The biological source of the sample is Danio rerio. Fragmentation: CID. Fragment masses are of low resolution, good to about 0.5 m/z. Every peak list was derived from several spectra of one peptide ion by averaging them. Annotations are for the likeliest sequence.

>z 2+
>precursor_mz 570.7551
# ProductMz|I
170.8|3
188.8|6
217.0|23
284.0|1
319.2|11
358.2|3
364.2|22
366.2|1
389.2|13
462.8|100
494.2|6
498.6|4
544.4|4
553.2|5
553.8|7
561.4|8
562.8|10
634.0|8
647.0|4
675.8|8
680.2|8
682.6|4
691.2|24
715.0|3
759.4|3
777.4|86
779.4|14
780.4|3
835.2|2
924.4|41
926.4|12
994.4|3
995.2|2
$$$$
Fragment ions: 494.2 -> y4, 680.2 -> y5 +W, 777.4 -> y6 +P, 389.2 -> y6^2, 924.4 -> y7 +F, 462.8 -> y7^2, 217.0 -> b2 +SE, 364.2 -> b3 +F, 994.4 -> b8, 759.4 -> y6-H2O, 561.4 -> precursor-H2O^2
ID: SEFPWEM[Oxidation]AK [firm]
Mods: oxidation on M7
Formula: C52H73N11O16S
Intensity explained: 69%
Bond coverage: 5 of 8
Stretches of unproven order: S1-E2, E6-A8